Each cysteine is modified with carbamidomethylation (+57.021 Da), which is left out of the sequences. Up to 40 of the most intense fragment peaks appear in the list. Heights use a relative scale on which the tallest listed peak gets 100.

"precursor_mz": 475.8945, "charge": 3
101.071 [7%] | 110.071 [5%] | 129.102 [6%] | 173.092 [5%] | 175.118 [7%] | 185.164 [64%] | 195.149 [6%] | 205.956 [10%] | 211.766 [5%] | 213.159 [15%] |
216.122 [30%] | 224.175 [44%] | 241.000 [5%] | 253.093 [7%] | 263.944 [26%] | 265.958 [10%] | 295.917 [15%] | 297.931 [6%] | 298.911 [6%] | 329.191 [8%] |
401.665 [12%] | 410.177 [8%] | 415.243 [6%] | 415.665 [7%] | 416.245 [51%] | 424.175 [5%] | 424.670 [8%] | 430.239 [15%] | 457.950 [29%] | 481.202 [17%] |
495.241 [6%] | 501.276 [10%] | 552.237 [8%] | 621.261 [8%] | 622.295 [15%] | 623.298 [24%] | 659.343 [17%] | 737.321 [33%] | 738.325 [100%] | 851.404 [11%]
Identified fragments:
  101.071 imm Q
  110.071 imm H
  175.118 y1
  253.093 b2
  329.191 y3
  430.239 y4
  481.202 b4
  501.276 y5
  552.237 b5
  621.261 b6-H2O
  622.295 y13-NH3++
  659.343 y7
Match: (fo)-HSLDASQGTATGPR, 50%; HS(fo)LDASQGTATGPR, 35%; something unlisted, 15%
Positional isomers that this scan does not fully resolve.
Neutral mass: 1424.662 Da

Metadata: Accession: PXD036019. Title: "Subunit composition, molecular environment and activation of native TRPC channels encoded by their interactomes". Organisms in this study: Mus musculus and Rattus norvegicus. The sample: material: brain plasma membrane-enriched fraction; genotype: TRPC1 knockout; treatment: affinity purification with anti-TRPC1 antibodies (1A+1B); extract: solubilised in ComplexioLyte CL-91. Digested with trypsin.